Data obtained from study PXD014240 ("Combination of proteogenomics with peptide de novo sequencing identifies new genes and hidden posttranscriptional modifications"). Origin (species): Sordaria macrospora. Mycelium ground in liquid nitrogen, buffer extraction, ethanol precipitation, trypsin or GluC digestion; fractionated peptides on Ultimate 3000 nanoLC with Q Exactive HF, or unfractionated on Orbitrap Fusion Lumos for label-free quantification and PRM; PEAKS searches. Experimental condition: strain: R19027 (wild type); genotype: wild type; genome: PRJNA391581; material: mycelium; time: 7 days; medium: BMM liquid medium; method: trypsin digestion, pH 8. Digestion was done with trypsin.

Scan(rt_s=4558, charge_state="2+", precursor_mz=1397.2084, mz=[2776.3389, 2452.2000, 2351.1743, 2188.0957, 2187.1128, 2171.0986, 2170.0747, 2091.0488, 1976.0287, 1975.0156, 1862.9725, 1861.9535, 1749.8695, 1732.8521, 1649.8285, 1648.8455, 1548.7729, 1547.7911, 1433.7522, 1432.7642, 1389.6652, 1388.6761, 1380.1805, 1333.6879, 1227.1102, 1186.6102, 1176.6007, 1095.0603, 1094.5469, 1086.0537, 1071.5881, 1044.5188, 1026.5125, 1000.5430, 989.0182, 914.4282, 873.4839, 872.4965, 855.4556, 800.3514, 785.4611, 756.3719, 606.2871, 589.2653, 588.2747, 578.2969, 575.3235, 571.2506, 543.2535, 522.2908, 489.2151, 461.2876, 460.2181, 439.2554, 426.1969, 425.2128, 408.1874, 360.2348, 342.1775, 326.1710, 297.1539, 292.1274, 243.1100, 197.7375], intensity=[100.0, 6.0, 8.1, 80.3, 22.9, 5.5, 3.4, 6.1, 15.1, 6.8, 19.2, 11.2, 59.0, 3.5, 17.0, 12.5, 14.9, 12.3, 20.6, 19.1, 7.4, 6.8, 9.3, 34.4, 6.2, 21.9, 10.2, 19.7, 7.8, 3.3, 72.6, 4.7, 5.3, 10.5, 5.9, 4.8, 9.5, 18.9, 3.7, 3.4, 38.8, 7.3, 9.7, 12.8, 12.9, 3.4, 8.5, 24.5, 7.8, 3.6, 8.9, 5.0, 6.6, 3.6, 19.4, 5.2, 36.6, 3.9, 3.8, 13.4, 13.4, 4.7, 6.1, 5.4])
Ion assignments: [(243.1100, "b3"), (326.1710, "internal PDL"), (342.1775, "b4"), (360.2348, "y3"), (425.2128, "b5-H2O"), (426.1969, "b5-NH3"), (439.2554, "internal PDLI"), (461.2876, "y4"), (575.3235, "y5"), (588.2747, "b6-H2O"), (589.2653, "b6-NH3"), (606.2871, "b6"), (785.4611, "y7"), (800.3514, "b8-H2O"), (855.4556, "y8-NH3"), (872.4965, "y8"), (914.4282, "b9-NH3"), (1000.5430, "y9"), (1026.5125, "b10-H2O"), (1044.5188, "b10"), (1071.5881, "y10"), (1086.0537, "y20-NH3^2"), (1094.5469, "y20^2"), (1186.6102, "y11"), (1333.6879, "y12"), (1388.6761, "precursor-NH3^2"), (1432.7642, "y13"), (1547.7911, "y14"), (1648.8455, "y15"), (1732.8521, "y16-NH3"), (1749.8695, "y16"), (1862.9725, "y17"), (1976.0287, "y18"), (2091.0488, "y19"), (2170.0747, "y20-H2O"), (2171.0986, "y20-NH3"), (2188.0957, "y20"), (2351.1743, "y21"), (2452.2000, "y22")]
Candidates, best first:
1) QGGVTYPDLITTDVFDAQSPLNTGKR (firm)
Mods: none; Elemental formula: C122H193N33O42; Theoretical neutral mass: 2792.3981 Da; Share of listed intensity explained: 61%; Bond coverage: 20 of 25; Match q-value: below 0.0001; From protein: D-xylose 1-dehydrogenase (NADP(+), D-xylono-1,5-lactone-forming) (SMACR_02411, A0A8S8ZI70); Observed mass: 2792.402 Da; Order not shown by the fragments: Q1-G3, P20-L21, G24-R26